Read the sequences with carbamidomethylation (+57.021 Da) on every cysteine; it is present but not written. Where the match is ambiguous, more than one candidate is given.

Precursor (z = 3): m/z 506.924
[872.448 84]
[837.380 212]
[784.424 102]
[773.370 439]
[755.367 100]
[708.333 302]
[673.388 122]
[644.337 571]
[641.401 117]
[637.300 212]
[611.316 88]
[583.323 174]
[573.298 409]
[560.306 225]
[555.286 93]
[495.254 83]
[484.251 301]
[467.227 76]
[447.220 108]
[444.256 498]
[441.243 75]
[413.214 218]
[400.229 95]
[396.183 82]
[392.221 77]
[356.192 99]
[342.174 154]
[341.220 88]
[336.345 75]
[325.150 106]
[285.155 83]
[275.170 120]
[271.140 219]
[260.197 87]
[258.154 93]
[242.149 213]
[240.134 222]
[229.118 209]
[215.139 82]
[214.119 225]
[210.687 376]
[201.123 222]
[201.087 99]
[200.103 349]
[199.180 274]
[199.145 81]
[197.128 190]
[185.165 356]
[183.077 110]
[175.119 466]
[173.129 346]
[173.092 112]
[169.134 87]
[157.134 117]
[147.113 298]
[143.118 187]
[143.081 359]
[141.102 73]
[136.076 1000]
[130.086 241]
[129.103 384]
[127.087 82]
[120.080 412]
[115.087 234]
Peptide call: AAAQAAVVEAESVM(ox)R - 99%
Chemical formula: C62H107N19O23S | Intensity explained: 40% | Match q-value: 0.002 | Residues the ladder does not order: E11-M14
Peak assignments: 644.337 y6-CH4SO | 444.256 y4-CH4SO | 175.119 y1 | 573.298 y5-CH4SO | 143.081 b2 | 708.333 y6 | 484.251 b6 | 115.087 a2 | 214.119 b3 | 271.140 int(AAQ) | 413.214 b5 | 242.149 int(AAV) | 637.300 y5 | 837.380 y7 | 583.323 b7 | 342.174 b4 | 325.150 b4-NH3 | 258.154 y2-CH4SO | 341.220 int(AAVV) | 872.448 y8-CH4SO | 396.183 b5-NH3 | 467.227 b6-NH3

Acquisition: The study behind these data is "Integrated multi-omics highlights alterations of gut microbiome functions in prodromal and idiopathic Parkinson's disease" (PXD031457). The sample: organism: human gut metagenome; material: feces; clinical group: idiopathic REM sleep behaviour disorder. enzyme=trypsin. The spectra were recorded on Q Exactive HF.